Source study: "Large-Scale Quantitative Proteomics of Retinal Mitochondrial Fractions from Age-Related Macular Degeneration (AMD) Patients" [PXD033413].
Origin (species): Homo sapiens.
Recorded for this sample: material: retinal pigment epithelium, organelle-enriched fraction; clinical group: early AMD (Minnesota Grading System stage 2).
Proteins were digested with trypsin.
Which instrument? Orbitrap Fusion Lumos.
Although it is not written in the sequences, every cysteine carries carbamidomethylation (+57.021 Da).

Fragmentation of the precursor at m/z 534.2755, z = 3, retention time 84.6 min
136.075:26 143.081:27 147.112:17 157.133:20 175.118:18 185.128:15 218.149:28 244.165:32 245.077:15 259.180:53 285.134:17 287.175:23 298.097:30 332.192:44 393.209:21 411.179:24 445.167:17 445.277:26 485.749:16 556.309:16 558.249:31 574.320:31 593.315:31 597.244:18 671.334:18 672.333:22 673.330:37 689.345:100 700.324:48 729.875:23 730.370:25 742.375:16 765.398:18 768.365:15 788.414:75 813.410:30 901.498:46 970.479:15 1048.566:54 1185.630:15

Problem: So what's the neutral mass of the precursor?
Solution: 1599.805 Da, calculated as (m/z − 1.00728) × 3.

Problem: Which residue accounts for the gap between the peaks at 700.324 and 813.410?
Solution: A difference of 113.086 is observed; it matches leucine or isoleucine (L/I), residue mass 113.084.

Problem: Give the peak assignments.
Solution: 147.112 y1 +K | 218.149 y2 +A | 332.192 y3 +N | 445.277 y4 +L | 574.320 y5 +E | 689.345 y6 +D | 788.414 y7 +V | 901.498 y8 +I | 1048.566 y9 +F | 1185.630 y10 +H | 593.315 y10²⁺ | 673.330 y11²⁺ +C | 729.875 y12²⁺ +L | 765.398 y13²⁺ +A | 143.081 b2 +AA | 700.324 b6 | 813.410 b7 +I | 556.309 y5-H2O | 671.334 y6-H2O | 672.333 a6 | 157.133 int. AL-CO | 185.128 int. AL | 245.077 int. DE | 285.134 int. HF | 298.097 int. CH | 411.179 int. LCH | 445.167 int. CHF | 558.249 int. LCHF | 730.370 y12²⁺ 13C

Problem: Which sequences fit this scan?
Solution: AALCHFIVDELNAK, confident